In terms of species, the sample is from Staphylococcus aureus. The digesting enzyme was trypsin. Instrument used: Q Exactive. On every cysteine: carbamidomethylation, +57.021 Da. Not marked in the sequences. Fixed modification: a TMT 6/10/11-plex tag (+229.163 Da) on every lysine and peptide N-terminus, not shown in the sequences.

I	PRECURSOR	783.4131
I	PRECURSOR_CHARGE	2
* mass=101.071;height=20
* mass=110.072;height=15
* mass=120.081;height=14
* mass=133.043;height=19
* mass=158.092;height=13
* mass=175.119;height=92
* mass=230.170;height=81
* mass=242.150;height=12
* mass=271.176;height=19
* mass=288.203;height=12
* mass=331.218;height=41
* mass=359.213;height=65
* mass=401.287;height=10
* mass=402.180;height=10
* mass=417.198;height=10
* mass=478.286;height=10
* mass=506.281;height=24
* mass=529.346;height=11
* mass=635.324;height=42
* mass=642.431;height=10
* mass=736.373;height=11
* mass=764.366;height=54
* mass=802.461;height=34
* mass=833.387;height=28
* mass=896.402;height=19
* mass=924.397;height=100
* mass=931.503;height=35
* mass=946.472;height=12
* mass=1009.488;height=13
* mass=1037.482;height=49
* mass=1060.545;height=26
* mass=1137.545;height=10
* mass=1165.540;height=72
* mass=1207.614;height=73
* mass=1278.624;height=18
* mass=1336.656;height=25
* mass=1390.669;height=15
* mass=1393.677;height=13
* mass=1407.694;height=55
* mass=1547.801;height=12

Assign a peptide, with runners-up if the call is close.
EFEECIQIIR (near certain)

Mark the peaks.
immonium Q 101.071, immonium F 120.081, immonium C(cam) 133.043, y1-NH3 158.092, y1 175.119, tag ion 230.170, internal IQ 242.150, y2-NH3 271.176, y2 288.203, a1 331.218, b1 359.213, y3 401.287, internal CIQ 402.180, a2 478.286, b2 506.281, y4 529.346, b3 635.324, y5 642.431, a4 736.373, b4 764.366, y6 802.461, a5 896.402, b5 924.397, y7 931.503, a6 1009.488, b6 1037.482, y8 1060.545, a7 1137.545, b7 1165.540, y9 1207.614, b8 1278.624

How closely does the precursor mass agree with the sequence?
The mass error is -0.4 ppm, as the calculated m/z is 783.4134.

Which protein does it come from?
Farnesyl pyrophosphate synthetase (hepT, A0A8G2HXU3), residues 263 to 272 (other genes whose proteins hold it: 10).

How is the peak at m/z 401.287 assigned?
The ion y3 accounts for m/z 401.287: the last 3 residues (IIR), charge 1+.

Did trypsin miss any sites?
No site was missed.